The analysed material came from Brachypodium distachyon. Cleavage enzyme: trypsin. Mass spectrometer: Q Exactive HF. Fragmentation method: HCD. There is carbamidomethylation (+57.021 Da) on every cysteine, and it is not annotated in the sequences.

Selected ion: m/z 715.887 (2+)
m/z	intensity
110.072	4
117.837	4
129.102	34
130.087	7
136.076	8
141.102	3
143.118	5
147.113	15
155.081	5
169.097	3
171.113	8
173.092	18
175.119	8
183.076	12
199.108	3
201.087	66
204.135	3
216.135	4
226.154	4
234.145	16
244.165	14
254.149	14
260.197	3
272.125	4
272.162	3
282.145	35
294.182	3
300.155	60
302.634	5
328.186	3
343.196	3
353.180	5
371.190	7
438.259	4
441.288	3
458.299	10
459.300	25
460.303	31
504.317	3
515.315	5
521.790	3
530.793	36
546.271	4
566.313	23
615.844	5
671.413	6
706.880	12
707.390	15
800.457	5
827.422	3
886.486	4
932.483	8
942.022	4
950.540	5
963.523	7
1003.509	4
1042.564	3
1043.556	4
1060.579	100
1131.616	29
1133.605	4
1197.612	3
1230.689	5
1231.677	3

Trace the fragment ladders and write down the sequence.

Precursor m/z 715.887, charge 2+, neutral mass 1429.759 Da.

y series | from C-terminus | start H2O + H+ (19.018):
y1 147.113: +128.095 = K
y2 234.145: +87.032 = S
y 515.315: +281.170 = residues left unassigned
y 671.413: +156.098 = R
y 800.457: +129.044 = E
y 963.523: +163.066 = Y
y 1060.579: +97.056 = P
y 1131.616: +71.037 = A
y 1230.689: +99.073 = V
Between the last y ion and the whole peptide (MH+): 200.08 = maybe A + E; order not shown

The b series goes from the N-terminus, and its starting value is a proton (1.007):
b2 201.087: +200.080 = maybe A + E; order not shown
b3 300.155: +99.068 = V
b4 371.190: +71.035 = A
b 1197.612: +826.422 = residues left unassigned
Spacing between the final b ion and MH+ minus water: 215.14 = maybe K + S; order not shown

Result: <200.080>VAPYER<281.170>SK, incomplete where a mass is shown.

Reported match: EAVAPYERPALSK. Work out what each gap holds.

200.080 Da is EA, whose residues add up to 200.080.
281.170 Da is PAL, whose residues add up to 281.174.
The peptide's calculated mass is 1429.757 Da.

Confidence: secure
Assignments: 129.10: y1-H2O | 130.09: y1-NH3 | 136.08: immonium Y | 141.10: AP-CO internal | 143.12: AV-CO internal | 147.11: y1 | 169.10: AP internal | 171.11: AV internal | 173.09: a2 | 183.08: b2-H2O | 201.09: b2 | 216.14: y2-H2O | 234.15: y2 | 272.16: a3 | 282.15: b3-H2O | 300.16: b3 | 343.20: a4 | 353.18: b4-H2O | 371.19: b4 | 515.32: y5 | 521.79: y9-H2O²⁺ | 530.79: y9²⁺ | 546.27: PYER internal | 566.31: y10²⁺ | 615.84: y11²⁺ | 671.41: y6 | 706.88: precursor-H2O²⁺ | 800.46: y7 | 963.52: y8 | 1042.56: y9-H2O | 1043.56: y9-NH3 | 1060.58: y9 | 1131.62: y10 | 1197.61: b11 | 1230.69: y11